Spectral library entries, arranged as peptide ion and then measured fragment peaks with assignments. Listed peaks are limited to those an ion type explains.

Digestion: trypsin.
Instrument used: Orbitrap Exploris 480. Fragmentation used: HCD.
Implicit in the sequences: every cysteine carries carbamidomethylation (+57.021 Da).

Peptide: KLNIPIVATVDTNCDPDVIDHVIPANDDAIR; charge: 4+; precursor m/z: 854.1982
110.070	139	imm H
169.096	117	internal PA
171.112	160	internal VA
173.128	134	internal TV-28
175.119	217	y1
183.148	112	internal IP-28
200.138	105	internal LN-28
201.122	202	internal TV
211.142	160	internal IP
228.133	187	internal LN
230.076	261	internal ND
359.237	118	y3
469.313	227	b4
587.302	261	y16(3+)
679.451	272	b6
774.384	145	y7
778.519	229	b7
849.559	161	b8
871.421	999	y8
880.446	389	y16(2+)
932.596	213	b9-18
937.964	110	y17(2+)
950.619	141	b9
984.500	427	y9
1017.973	118	y18(2+)
1018.474	176	y18(2+) M+1
1074.990	115	y19(2+)
1083.571	162	y10
1174.537	114	y21-17(2+)
1183.031	195	y21(2+)
1220.631	134	y11
1335.660	148	y12
Estimated probability: 90%

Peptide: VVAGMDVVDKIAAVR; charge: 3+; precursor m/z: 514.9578
171.148	999	a2
175.118	192	y1
199.143	378	b2
228.133	102	internal VAG
270.179	691	b3
304.093	107	internal GMD
375.127	225	internal AGMD
416.259	146	y4
485.806	86	y9(2+)
529.340	144	y5
637.346	163	y12(2+)
657.435	244	y6
672.865	351	y13(2+)
772.460	361	y7
871.530	474	y8
970.595	90	y9
1085.620	176	y10
Estimated probability: 99%